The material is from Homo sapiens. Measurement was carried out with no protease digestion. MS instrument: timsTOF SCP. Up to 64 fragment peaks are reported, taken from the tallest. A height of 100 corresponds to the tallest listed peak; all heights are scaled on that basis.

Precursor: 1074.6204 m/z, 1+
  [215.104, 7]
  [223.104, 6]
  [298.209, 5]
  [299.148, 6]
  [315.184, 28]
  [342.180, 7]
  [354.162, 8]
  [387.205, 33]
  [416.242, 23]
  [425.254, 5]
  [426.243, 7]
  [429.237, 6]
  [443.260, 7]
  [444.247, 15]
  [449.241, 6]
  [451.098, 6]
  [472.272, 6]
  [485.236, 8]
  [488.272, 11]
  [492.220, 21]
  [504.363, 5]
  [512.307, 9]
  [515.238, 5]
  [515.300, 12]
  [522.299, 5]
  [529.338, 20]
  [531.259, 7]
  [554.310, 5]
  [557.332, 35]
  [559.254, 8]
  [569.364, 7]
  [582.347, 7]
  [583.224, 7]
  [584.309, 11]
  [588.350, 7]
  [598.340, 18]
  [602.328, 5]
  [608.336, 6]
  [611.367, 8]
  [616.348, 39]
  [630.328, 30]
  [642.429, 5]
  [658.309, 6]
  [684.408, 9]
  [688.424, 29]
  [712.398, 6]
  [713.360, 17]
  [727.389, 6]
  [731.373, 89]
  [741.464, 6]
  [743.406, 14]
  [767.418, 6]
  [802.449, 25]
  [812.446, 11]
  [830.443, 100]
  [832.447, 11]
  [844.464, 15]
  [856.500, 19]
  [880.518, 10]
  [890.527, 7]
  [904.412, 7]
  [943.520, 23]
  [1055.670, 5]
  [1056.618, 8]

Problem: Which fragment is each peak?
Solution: 215.104 -> internal DV, 315.184 -> internal WK, 387.205 -> b3, 429.237 -> internal TDVI, 444.247 -> internal KTDV, 515.300 -> b4, 531.259 -> internal WKTD, 588.350 -> a5, 598.340 -> b5-H2O, 616.348 -> b5, 688.424 -> y6, 713.360 -> b6-H2O, 731.373 -> b6, 802.449 -> a7, 830.443 -> b7, 856.500 -> y7-H2O, 943.520 -> b8, 1056.618 -> precursor-H2O

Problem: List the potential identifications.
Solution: SLWKTDVIL (very high)

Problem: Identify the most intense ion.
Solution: The ion observed at m/z 830.443 is b7. It represents the first 7 residues (SLWKTDV), charge 1+.

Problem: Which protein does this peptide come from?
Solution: Normal mucosa of esophagus-specific gene 1 protein (NMES1, Q9C002), residues 34 to 42.

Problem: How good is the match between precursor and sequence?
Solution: The calculated m/z equals 1074.6194; accordingly, the error equals +1.0 ppm.

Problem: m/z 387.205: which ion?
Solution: For m/z 387.205, the assignment is b3: the first 3 residues (SLW), charge 1+.